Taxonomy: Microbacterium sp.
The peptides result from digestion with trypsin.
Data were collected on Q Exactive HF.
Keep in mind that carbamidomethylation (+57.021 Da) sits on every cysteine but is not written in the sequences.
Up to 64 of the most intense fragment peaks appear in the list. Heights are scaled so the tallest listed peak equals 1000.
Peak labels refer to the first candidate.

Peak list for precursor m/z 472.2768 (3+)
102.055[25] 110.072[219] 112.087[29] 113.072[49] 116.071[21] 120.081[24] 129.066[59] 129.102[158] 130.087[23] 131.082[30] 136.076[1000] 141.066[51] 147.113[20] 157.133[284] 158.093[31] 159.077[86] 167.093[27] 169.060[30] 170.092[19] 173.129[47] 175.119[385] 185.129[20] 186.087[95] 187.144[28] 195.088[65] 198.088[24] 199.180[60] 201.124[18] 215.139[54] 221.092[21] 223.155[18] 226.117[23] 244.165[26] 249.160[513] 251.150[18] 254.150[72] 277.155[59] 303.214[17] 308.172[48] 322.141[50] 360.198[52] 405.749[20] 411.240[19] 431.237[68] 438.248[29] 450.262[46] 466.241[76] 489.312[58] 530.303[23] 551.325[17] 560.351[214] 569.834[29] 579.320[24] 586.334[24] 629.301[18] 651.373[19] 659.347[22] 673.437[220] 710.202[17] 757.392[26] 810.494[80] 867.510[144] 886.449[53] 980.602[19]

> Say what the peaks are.
y(1) (175.119); y(2) (303.214); y(4) (489.312); y(5) (560.351); y(6) (673.437); y(7) (810.494); y(7)(2+) (405.749); y(8) (867.510); y(9) (980.602); y(11)(2+) (569.834); y(12)(2+) (651.373); b(2) (277.155); y(1)-17 (158.093); b(5)-18 (530.303); a(2) (249.160); internal GT-28 (131.082); internal GT-18 (141.066); internal LA-28 (157.133); internal GT (159.077); internal GH-28 (167.093); internal LA (185.129); internal TL-28 (187.144); internal GH (195.088); internal TL (215.139); internal YG (221.092); internal HL-28 (223.155); internal HL (251.150); internal LGH (308.172); internal YGT (322.141); immonium H (110.072); immonium R-17 (112.087); immonium Y (136.076)

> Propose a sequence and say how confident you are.
LYGTLGHLASVKR (confidence 0.99)
Probable co-eluting peptide: MRPTSLAEVAGQR (3+, m/z 472.59): y(3) (360.198); y(4) (431.237); y(6) (659.347); b(8) (886.449)